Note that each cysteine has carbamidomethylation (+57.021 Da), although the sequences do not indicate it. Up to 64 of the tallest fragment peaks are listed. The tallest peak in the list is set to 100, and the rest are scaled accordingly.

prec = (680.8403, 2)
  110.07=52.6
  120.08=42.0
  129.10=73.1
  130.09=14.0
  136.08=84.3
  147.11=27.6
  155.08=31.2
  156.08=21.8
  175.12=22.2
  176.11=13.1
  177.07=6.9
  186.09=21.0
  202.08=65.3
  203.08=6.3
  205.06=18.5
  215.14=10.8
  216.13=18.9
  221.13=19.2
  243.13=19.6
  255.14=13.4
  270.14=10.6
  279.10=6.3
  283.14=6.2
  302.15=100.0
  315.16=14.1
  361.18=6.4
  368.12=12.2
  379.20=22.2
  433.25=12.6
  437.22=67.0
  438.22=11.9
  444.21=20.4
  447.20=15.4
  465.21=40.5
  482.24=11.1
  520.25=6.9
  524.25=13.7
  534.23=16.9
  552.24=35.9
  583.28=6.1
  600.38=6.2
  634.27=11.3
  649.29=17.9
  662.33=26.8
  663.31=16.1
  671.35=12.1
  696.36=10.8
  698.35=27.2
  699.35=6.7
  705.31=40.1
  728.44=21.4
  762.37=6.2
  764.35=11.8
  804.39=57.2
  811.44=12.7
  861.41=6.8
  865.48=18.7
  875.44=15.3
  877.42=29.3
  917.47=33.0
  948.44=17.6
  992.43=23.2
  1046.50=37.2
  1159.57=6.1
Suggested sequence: SNIEIVAQDSER (99%)
Mods: none; Molecular formula: C55H93N17O23; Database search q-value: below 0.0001; Protein match: Bee-milk protein (100113779, A0A7M7QCY3); Organism: Nasonia vitripennis; Order not shown by the fragments: S1-N2, Q8-E11
Ion assignments: y1+ (175.12), b2+ (202.08), b3+ (315.16), b4+ (444.21), y5+ (634.27), y6+ (705.31), y7+ (804.39), y8+ (917.47), y9+ (1046.50), y10+ (1159.57)

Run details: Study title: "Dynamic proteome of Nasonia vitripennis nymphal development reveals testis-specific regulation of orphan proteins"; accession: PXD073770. This sample is of Nasonia vitripennis origin. Cleaved with trypsin. MS used: Q Exactive HF.